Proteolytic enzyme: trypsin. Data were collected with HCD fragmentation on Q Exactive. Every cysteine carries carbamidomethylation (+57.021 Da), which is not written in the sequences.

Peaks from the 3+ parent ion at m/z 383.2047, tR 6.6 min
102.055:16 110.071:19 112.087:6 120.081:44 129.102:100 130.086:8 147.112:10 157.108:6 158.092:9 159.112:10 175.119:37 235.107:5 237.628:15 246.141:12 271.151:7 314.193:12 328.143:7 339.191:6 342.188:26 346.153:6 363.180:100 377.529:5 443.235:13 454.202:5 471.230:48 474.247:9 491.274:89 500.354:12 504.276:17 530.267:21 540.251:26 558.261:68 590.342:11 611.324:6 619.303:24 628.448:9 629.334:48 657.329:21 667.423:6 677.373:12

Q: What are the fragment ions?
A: y1 = 175.12, y3 = 363.18, y4 = 491.27, y4^2 = 246.14, y5 = 590.34, y6 = 677.37, y6^2 = 339.19, b2 = 271.15, b3 = 342.19, b4 = 471.23, b5 = 558.26, b6 = 657.33, y1-H2O = 157.11, y1-NH3 = 158.09, y3-NH3 = 346.15, y4-NH3 = 474.25, y4-NH3^2 = 237.63, b4-NH3 = 454.20, b5-H2O = 540.25, a3 = 314.19, a4 = 443.24, a5 = 530.27, a6 = 629.33, parent-NH3^3 = 377.53, imm E = 102.06, imm R-NH3 = 112.09

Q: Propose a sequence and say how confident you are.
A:
- RNAESVKGMR (0.99)

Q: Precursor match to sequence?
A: The error is -0.4 ppm, given a calculated m/z of 383.2049.

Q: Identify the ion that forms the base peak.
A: The annotation at m/z 363.180 is y3, which stands for the last 3 residues (GMR), charge 1+.

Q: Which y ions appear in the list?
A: y1, y3, y4, y5 and y6.